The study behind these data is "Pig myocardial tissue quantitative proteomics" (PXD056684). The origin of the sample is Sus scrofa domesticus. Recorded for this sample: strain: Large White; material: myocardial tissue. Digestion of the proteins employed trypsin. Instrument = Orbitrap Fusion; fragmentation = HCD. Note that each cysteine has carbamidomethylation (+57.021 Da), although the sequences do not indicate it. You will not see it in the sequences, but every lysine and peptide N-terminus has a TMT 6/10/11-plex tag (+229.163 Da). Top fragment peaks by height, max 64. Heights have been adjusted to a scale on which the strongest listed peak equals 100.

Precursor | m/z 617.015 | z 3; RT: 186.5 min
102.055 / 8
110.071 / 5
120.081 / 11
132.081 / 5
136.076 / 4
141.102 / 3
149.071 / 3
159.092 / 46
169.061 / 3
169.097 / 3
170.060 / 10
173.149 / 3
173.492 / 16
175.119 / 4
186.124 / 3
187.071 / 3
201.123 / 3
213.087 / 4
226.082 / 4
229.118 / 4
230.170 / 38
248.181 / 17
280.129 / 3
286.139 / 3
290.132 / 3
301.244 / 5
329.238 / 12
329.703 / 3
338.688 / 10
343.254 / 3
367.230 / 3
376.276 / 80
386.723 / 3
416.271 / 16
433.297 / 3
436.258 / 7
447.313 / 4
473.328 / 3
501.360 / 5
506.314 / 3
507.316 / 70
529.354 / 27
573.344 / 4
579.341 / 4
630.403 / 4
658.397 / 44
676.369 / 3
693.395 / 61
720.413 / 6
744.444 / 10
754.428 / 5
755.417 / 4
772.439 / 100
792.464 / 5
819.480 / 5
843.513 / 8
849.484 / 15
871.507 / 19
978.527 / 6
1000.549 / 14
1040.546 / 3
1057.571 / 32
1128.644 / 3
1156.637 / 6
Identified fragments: {"102.06": "immonium E", "159.09": "immonium W", "169.06": "int EG-H2O", "187.07": "int EG", "201.12": "int SL", "229.12": "int VE", "230.17": "cleaved tag", "286.14": "int VEG", "301.24": "a1", "329.24": "b1", "338.69": "y3-NH3(2+)", "376.28": "y1", "416.27": "b2", "501.36": "a3", "507.32": "y2", "529.35": "b3", "630.40": "a4", "658.40": "b4", "676.37": "y3-NH3", "693.40": "y3", "744.44": "a5", "754.43": "b5-H2O", "755.42": "b5-NH3", "772.44": "b5", "792.46": "y4", "843.51": "a6", "849.48": "y5", "871.51": "b6", "978.53": "y6", "1000.55": "b7", "1040.55": "b8-NH3", "1057.57": "b8", "1128.64": "a9", "1156.64": "b9"}
Best candidate: VSLENVEGVWMK (0.99)
Modified residues: only the fixed ones | Molecular formula: C78[13C]8H139N17[15N]2O23S | Theoretical neutral mass: 1848.0221 Da | Matched intensity: 82% | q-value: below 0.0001 | Observed mass: 1848.023 Da | Residues whose order the peaks leave open: none